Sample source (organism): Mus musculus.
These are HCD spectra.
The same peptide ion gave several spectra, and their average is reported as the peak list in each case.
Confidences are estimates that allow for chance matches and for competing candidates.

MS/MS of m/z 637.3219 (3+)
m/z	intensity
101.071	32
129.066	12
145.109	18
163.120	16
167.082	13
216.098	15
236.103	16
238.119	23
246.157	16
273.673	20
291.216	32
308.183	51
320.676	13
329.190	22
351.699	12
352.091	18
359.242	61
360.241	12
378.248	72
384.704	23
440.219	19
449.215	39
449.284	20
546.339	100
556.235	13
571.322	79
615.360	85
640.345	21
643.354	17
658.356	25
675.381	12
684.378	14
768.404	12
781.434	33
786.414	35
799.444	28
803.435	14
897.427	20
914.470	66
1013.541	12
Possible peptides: {"[+144.1021]-TLPDSQQVPSS[+79.9663]PASK[+144.1021]": 0.95}
Share of listed intensity explained: 79%
Bond coverage: 11 of 14
Organism: Mus musculus
Order taken from the database: P3-D4, P9-S11
Assignments:
101.07 imm. Q
145.11 whole tag
216.10 int(SQ)
246.16 b_1
273.67 y_4²⁺
291.22 y_1
308.18 y_5-H3PO4²⁺
351.70 y_6-H3PO4²⁺
352.09 int(PSS[+79.9663])
359.24 b_2
360.24 y_2-H2O
378.25 y_2
449.22 y_7²⁺
449.28 y_3
546.34 y_4
556.24 int(PDSQQ)
571.32 b_4
615.36 y_5-H3PO4
640.35 b_5-H2O
658.36 b_5
768.40 b_6-H2O
786.41 b_6
799.44 y_7-H3PO4
897.43 y_7
914.47 b_7
1013.54 b_8